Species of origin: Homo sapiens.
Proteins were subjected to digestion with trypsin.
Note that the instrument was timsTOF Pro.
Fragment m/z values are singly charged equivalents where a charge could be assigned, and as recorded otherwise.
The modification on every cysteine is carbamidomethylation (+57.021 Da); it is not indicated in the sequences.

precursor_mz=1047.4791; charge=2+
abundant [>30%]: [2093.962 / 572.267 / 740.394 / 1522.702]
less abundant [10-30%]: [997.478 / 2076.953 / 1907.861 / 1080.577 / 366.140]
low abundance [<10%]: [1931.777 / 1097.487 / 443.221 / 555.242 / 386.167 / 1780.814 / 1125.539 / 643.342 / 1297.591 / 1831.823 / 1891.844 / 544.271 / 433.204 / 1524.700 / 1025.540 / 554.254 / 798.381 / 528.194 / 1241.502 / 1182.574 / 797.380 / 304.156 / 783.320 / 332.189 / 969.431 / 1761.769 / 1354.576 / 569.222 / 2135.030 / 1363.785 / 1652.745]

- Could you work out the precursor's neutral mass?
  The neutral mass is 2092.944 Da, from (m/z − 1.00728) × 2.

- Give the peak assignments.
  433.204 is y3, 643.342 is y5, 740.394 is y6, 997.478 is y8, 1125.539 is y10, 1297.591 is y12, 1522.702 is y14, 1907.861 is y17, 443.221 is b4, 572.267 is b5, 797.380 is b7, 969.431 is b9, 1097.487 is b11, 1354.576 is b13, 554.254 is b5-H2O, 555.242 is b5-NH3, 544.271 is a5, 2093.962 is precursor, 386.167 is internal QQE

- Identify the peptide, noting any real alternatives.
  1. SVQQEPQN(deam)GGAPCPPLEER	0.98

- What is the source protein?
  Somatomedin-B and thrombospondin type-1 domain-containing protein (SBSPON, Q8IVN8), residues 100 to 118.